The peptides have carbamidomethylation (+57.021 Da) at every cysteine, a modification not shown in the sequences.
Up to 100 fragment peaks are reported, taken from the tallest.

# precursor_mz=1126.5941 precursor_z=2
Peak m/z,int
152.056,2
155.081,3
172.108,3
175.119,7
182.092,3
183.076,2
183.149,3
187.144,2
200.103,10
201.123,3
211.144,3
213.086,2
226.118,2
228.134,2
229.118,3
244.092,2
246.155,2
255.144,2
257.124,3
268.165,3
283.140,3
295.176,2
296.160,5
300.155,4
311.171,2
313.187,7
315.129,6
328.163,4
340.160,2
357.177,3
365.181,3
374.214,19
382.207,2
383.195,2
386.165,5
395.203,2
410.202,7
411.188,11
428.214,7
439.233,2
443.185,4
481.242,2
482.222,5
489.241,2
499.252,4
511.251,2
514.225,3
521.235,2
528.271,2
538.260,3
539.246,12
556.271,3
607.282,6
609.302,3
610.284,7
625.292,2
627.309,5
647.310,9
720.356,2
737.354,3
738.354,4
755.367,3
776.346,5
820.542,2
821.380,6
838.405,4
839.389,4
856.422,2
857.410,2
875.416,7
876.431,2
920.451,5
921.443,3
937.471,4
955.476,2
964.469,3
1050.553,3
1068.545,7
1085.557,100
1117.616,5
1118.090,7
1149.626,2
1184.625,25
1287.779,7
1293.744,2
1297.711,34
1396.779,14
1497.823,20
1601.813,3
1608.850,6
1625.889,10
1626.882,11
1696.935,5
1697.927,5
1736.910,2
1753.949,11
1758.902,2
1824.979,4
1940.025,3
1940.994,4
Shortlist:
  QALDAGAQTVLVPIVESADQAR (99%)
PTMs: none; Error: -3.2 ppm; Backbone bonds with an ion: 18 of 21; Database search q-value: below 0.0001; Protein match: Hydroxypyruvate/pyruvate aldolase (SPO3686, Q5LM78); Position in protein: 84-105; Neutral mass: 2251.174 Da
Peak labels:
172.108,a2
175.119,y1
182.092,b2-H2O
183.076,b2-NH3
183.149,int(PI-CO)
200.103,b2
201.123,int(TV)
211.144,int(PI)
229.118,int(LD)
244.092,int(DQ)
246.155,y2
257.124,int(GAQ)
295.176,b3-H2O
296.160,b3-NH3
300.155,int(ALD)
313.187,b3
315.129,int(ADQ)
328.163,int(AGAQ)
357.177,int(LDAG)
374.214,y3
386.165,int(ADQA)
410.202,b4-H2O
411.188,b4-NH3
428.214,b4
481.242,b5-H2O
482.222,b5-NH3
489.241,y4
499.252,b5
538.260,b6-H2O
539.246,b6-NH3
556.271,b6
609.302,b7-H2O
610.284,b7-NH3
627.309,b7
647.310,y6
737.354,b8-H2O
755.367,b8
776.346,y7
838.405,b9-H2O
839.389,b9-NH3
856.422,b9
857.410,y8-H2O
875.416,y8
937.471,b10-H2O
955.476,b10
1050.553,b11-H2O
1085.557,y10
1118.090,parent-NH3²⁺
1149.626,b12-H2O
1184.625,y11
1297.711,y12
1396.779,y13
1497.823,y14
1608.850,y15-NH3
1625.889,y15
1626.882,y15 M+1
1696.935,y16
1697.927,y16 M+1
1736.910,y17-NH3
1753.949,y17
1824.979,y18
1940.025,y19

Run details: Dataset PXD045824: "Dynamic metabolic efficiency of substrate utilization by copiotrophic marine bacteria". The study's record names Alteromonas macleodii and Ruegeria pomeroyi DSS-3. Conditions of this sample: strain: DSS-3; material: cells; medium: glucose + acetate. Cleaved with trypsin. Instrument: Orbitrap Fusion.